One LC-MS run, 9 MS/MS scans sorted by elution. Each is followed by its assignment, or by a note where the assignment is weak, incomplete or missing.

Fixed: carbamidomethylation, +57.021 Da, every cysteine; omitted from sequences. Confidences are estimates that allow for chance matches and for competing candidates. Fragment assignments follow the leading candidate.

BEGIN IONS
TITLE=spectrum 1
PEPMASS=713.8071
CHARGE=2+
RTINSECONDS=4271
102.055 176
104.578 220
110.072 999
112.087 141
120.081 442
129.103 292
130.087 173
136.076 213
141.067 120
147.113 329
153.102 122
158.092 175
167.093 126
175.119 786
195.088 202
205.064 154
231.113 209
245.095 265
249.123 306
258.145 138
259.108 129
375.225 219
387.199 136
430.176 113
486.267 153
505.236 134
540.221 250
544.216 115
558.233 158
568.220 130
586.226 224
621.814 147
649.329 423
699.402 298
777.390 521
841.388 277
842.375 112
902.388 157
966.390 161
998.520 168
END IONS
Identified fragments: 102.055 a_1; 110.072 H immonium; 112.087 R-NH3 immonium; 120.081 F immonium; 136.076 Y immonium; 158.092 y_1-NH3; 167.093 int(GH-CO); 175.119 y_1; 195.088 int(GH); 249.123 a_2; 259.108 b_2-H2O; 387.199 y_3-CH4SO; 430.176 b_7-H2O 2+; 486.267 y_4-CH4SO; 558.233 a_5; 568.220 b_5-H2O; 586.226 b_5; 649.329 y_5-CH4SO; 777.390 y_6-CH4SO; 841.388 y_6
Best match: EFDGHQYVM[Oxidation]ER
Estimated probability: 60%
Close rivals: anything else 40%

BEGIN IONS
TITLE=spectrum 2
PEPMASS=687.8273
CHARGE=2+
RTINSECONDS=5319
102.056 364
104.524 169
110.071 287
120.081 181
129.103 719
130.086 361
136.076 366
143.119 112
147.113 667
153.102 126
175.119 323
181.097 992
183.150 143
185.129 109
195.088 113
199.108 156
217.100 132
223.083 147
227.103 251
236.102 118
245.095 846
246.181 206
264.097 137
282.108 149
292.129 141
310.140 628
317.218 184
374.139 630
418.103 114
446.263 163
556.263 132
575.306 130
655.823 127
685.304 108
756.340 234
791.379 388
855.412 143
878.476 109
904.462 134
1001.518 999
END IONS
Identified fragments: 102.056 E immonium; 129.103 y_1-H2O; 130.086 y_1-NH3; 147.113 y_1; 181.097 b_2-CH4SO; 199.108 int(PE-CO); 217.100 a_2; 227.103 int(PE); 245.095 b_2; 246.181 y_2; 310.140 b_3-CH4SO; 317.218 y_3; 374.139 b_3; 446.263 y_4; 556.263 int(PLSEE); 575.306 y_5; 685.304 int(PLSEEE); 791.379 y_7; 904.462 y_8; 1001.518 y_9
Best match: M[Oxidation]PEPLSEEEAVK
Estimated probability: 99%
Formula: C58H95N13O23S
Share of listed intensity explained: 71%
Species: Bordetella bronchiseptica

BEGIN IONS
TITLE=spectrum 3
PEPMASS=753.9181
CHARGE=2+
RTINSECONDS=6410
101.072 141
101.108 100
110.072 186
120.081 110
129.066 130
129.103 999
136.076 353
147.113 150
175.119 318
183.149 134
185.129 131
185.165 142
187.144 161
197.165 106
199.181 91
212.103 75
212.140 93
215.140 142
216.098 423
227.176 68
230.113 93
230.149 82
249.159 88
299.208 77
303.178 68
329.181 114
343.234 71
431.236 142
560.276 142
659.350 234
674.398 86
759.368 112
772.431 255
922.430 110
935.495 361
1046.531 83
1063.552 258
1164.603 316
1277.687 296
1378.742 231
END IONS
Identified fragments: 101.072 Q immonium; 101.108 a_1; 136.076 Y immonium; 175.119 y_1; 187.144 int(TL-CO); 212.103 int(TQ-H2O); 212.140 b_2-H2O; 215.140 int(TL); 230.113 int(TQ); 230.149 b_2; 303.178 y_2; 343.234 b_3; 431.236 y_3; 560.276 y_4; 659.350 y_5; 772.431 y_6; 935.495 y_7; 1046.531 y_8-NH3; 1063.552 y_8; 1164.603 y_9; 1277.687 y_10; 1378.742 y_11
Best match: KTLTQYLVEQQR
Estimated probability: 99%
Formula: C66H111N19O21
Share of listed intensity explained: 55%
Species: Bordetella bronchiseptica

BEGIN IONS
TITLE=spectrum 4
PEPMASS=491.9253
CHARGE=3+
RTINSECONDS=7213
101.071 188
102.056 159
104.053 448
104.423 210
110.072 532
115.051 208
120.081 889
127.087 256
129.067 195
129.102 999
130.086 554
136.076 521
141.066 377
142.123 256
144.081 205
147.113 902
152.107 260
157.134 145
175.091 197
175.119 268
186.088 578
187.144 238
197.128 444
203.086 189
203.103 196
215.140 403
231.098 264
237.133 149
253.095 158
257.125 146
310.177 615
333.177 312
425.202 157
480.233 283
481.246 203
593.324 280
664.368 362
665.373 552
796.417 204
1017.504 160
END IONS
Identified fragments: 102.056 E immonium; 110.072 H immonium; 129.102 y_1-H2O; 130.086 y_1-NH3; 136.076 Y immonium; 147.113 y_1; 187.144 a_2; 197.128 b_2-H2O; 215.140 b_2; 310.177 y_2; 425.202 y_3; 1017.504 y_9
Best match: LTELGADHVIDYK
Estimated probability: 90%
Formula: C66H104N16O22
Share of listed intensity explained: 42%
Species: Bordetella bronchiseptica

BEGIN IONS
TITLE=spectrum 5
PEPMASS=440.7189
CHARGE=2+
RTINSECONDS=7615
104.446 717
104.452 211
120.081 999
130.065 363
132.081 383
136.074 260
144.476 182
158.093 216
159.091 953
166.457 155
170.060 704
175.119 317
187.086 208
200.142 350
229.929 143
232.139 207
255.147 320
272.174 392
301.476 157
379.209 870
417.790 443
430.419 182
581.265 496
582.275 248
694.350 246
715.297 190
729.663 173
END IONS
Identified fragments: 120.081 F immonium; 158.093 y_1-NH3; 159.091 W immonium; 175.119 y_1; 232.139 y_2; 272.174 a_2; 379.209 y_3; 581.265 y_5; 694.350 y_6
Best match: WLSDFGR
Estimated probability: 99%
Formula: C41H57N11O11
Share of listed intensity explained: 47%
Species: Bordetella bronchiseptica

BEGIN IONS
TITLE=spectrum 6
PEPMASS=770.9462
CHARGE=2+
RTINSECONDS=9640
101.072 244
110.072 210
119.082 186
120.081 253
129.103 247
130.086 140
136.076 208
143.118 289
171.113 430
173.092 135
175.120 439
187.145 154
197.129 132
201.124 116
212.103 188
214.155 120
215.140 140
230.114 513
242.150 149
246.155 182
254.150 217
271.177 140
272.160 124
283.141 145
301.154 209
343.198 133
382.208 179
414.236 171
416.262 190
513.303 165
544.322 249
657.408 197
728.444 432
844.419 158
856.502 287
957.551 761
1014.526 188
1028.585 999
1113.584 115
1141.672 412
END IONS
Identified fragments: 101.072 Q immonium; 143.118 a_2; 171.113 b_2; 173.092 int(AT); 175.120 y_1; 212.103 int(TQ-H2O); 214.155 int(QL-CO); 230.114 int(TQ); 242.150 int(QL); 246.155 y_2; 254.150 b_3-H2O; 272.160 b_3; 283.141 int(ATQ-H2O); 301.154 int(ATQ); 343.198 int(TQL); 382.208 b_4-H2O; 414.236 int(ATQL); 416.262 y_4; 513.303 b_5; 544.322 y_5; 657.408 y_6; 728.444 y_7; 856.502 y_8; 957.551 y_9; 1028.585 y_10; 1141.672 y_11
Best match: VATQLATQAIQGIAR
Estimated probability: 99%
Formula: C66H117N21O21
Share of listed intensity explained: 76%
Species: Bordetella bronchiseptica

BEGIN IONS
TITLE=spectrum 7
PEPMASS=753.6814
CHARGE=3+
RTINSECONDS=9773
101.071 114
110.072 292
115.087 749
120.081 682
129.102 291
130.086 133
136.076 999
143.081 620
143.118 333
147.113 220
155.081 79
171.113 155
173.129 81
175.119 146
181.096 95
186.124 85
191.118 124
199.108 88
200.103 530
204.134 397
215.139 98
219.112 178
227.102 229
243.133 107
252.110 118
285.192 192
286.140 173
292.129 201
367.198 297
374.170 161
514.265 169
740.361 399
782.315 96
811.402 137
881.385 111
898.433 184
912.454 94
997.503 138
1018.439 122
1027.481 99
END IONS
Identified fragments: 110.072 H immonium; 115.087 a_2; 120.081 F immonium; 129.102 y_1-H2O; 130.086 y_1-NH3; 136.076 Y immonium; 143.081 b_2; 143.118 int(GL-CO); 147.113 y_1; 171.113 int(GL); 186.124 y_2-H2O; 199.108 int(PE-CO); 200.103 b_3; 204.134 y_2; 227.102 int(PE); 252.110 int(NH); 286.140 int(GLD); 367.198 y_3; 374.170 int(PEF); 514.265 y_4; 740.361 y_6; 811.402 y_7; 912.454 y_8; 1027.481 y_9
Best match: AAGLDYYNHNLDTAPEFYGK
Estimated probability: 99%
Formula: C103H143N25O33
Share of listed intensity explained: 78%
Species: Bordetella bronchiseptica

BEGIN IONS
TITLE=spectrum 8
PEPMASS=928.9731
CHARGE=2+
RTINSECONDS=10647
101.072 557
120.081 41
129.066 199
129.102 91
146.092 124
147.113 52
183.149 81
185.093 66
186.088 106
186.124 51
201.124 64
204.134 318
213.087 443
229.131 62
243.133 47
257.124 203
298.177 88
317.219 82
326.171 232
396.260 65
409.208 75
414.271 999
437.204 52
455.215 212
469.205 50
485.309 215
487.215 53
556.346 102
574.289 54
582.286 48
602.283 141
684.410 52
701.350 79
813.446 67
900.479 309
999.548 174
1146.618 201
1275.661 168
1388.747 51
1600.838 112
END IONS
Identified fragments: 101.072 a_2; 120.081 F immonium; 129.066 b_2; 129.102 y_1-H2O; 147.113 y_1; 185.093 int(PD-CO); 186.088 int(GQ); 186.124 y_2-H2O; 204.134 y_2; 213.087 int(PD); 229.131 a_3; 243.133 int(IE); 257.124 b_3; 317.219 y_3; 326.171 int(PDI); 396.260 y_4-H2O; 414.271 y_4; 455.215 int(PDIE); 469.205 b_5; 485.309 y_5; 556.346 y_6; 582.286 b_6; 602.283 int(PDIEF); 684.410 y_7; 701.350 int(PDIEFV); 813.446 y_8; 900.479 y_9; 999.548 y_10; 1146.618 y_11; 1275.661 y_12; 1388.747 y_13; 1600.838 y_15
Best match: AGQPDIEFVSEQAAPLGK
Estimated probability: 99%
Formula: C82H129N21O28
Share of listed intensity explained: 90%
Species: Bordetella bronchiseptica

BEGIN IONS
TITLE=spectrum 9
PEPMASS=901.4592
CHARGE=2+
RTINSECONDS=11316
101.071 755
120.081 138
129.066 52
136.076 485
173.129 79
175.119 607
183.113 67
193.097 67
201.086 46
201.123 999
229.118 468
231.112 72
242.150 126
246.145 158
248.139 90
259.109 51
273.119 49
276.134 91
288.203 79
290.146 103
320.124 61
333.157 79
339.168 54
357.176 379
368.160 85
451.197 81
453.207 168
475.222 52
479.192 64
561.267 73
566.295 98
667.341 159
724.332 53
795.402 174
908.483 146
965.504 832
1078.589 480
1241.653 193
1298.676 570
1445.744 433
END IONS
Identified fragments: 101.071 Q immonium; 120.081 F immonium; 136.076 Y immonium; 175.119 y_1; 201.123 a_2; 229.118 b_2; 242.150 int(LQ); 248.139 int(QF-CO); 273.119 y_2-NH3; 276.134 int(QF); 290.146 y_2; 333.157 int(QFG); 339.168 b_3-H2O; 357.176 b_3; 368.160 int(FGY); 453.207 y_3; 561.267 b_5; 566.295 y_4; 667.341 y_5; 724.332 b_6; 795.402 y_6; 908.483 y_7; 965.504 y_8; 1078.589 y_9; 1241.653 y_10; 1298.676 y_11; 1445.744 y_12
Best match: DLQFGYLGLQTLYDR
Estimated probability: 99%
Formula: C83H124N20O25
Share of listed intensity explained: 89%
Species: Bordetella bronchiseptica

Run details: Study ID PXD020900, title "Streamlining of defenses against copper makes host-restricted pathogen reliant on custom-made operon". The sample under study is from Bordetella bronchiseptica. Sample details: material: cells; medium: Stainer-Scholte medium. Enzyme: trypsin. The measurements were made on Q Exactive.